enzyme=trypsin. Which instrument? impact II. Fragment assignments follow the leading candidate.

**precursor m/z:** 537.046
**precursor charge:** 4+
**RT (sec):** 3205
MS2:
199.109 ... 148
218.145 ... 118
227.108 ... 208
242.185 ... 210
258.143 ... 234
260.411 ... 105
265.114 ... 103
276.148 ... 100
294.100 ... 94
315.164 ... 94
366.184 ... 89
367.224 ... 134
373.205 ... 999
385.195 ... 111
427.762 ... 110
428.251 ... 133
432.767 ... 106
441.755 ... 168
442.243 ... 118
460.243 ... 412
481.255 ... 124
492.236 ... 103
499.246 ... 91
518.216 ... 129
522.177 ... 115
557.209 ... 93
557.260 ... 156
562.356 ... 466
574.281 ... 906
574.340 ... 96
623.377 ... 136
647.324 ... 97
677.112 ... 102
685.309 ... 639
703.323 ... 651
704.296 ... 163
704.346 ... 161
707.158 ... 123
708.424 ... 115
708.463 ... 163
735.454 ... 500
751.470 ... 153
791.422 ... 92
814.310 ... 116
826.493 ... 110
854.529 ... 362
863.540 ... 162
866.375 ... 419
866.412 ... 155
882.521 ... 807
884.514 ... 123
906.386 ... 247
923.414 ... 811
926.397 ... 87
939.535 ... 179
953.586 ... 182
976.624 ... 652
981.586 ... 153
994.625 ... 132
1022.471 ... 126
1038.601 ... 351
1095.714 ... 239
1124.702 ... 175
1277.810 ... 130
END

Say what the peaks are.
242.19 b2, 258.14 y2-H2O, 373.21 y3, 460.24 y4, 557.26 y5-NH3, 562.36 b10++, 574.28 y5, 685.31 y6-H2O, 703.32 y6, 863.54 b8, 866.38 y7, 906.39 y8-NH3, 923.41 y8, 976.62 b9, 1022.47 y9

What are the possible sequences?
IKPTRPLGLFVGYENSPEK [99%]

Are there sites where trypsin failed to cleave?
Missed sites: 0.